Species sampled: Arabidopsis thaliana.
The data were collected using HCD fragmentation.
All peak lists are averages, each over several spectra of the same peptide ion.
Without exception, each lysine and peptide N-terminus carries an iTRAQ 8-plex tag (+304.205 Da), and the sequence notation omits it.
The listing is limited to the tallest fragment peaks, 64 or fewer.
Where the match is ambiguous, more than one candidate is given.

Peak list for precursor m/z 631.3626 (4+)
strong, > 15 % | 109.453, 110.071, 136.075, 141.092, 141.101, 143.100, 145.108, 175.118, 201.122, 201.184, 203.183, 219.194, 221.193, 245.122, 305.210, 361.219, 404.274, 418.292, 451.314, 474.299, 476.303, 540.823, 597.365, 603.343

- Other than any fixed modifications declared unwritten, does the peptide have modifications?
  No reportable modification.

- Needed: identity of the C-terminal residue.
  R (arginine).

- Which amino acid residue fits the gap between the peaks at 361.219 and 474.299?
  The match is leucine or isoleucine (L/I): gap 113.080, residue mass 113.084.

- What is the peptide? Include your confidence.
  VKDEIVLDGNDIELVSR
Match probability: 0.99

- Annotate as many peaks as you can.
  y1	175.118
y2-NH3	245.122
intact tag	305.210
y3	361.219
b1	404.274
y4	474.299
b3^2	476.303
b4^2	540.823
b5^2	597.365
y5	603.343

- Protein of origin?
  Large ribosomal subunit protein uL6z/uL6y (RPL9B, P49209), residues 143 to 159.